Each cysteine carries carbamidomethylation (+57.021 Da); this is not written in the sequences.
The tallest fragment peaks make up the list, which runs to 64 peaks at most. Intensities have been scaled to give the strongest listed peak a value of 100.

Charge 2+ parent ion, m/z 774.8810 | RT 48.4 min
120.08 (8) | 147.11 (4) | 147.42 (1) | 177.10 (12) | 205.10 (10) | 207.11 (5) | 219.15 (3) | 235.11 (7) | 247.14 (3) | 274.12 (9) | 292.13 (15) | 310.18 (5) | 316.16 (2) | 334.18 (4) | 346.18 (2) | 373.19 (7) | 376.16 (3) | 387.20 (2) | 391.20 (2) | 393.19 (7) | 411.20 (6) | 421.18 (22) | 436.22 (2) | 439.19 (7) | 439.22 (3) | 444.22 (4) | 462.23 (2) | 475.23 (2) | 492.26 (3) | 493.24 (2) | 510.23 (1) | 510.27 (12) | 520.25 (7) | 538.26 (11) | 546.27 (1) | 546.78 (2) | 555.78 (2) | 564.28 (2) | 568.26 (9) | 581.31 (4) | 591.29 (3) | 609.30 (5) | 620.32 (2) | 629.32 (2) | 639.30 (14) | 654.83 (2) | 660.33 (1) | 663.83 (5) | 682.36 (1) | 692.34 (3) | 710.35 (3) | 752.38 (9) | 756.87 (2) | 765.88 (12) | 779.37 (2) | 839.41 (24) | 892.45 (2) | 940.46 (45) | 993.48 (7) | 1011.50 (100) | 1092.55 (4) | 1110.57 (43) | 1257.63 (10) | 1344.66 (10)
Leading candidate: GFSFVATSIAEEYK (firm, 99%)
Mods: none
Molecular formula: C72H105N15O23
Calculated mass: 1547.7508 Da
Precursor mass error: -2.1 ppm
Matched intensity: 81%
Neutral mass: 1547.747 Da
Ion assignments:
imm(F): 120.08
y1: 147.11
a2: 177.10
b2: 205.10
int(FS-CO): 207.11
int(FV-CO): 219.15
int(FS): 235.11
int(FV): 247.14
b3-H2O: 274.12
b3: 292.13
y2: 310.18
int(SFV-H2O): 316.16
int(SFV): 334.18
y7-H2O²⁺: 411.20
b4-H2O: 421.18
y3: 439.22
a5: 510.27
b5-H2O: 520.25
b5: 538.26
y10-H2O²⁺: 546.78
y10²⁺: 555.78
y4: 568.26
a6: 581.31
b6-H2O: 591.29
b6: 609.30
y11-H2O²⁺: 620.32
y11²⁺: 629.32
y5: 639.30
y12-H2O²⁺: 663.83
a7: 682.36
b7-H2O: 692.34
b7: 710.35
y6: 752.38
prec-H2O²⁺: 765.88
b8-H2O: 779.37
y7: 839.41
b9-H2O: 892.45
y8: 940.46
y9-H2O: 993.48
y9: 1011.50
y11: 1257.63
y12: 1344.66

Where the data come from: Sample conditions: run type: standard. Fragment ions were generated by HCD. No biological sample was used; the peptides were synthesised.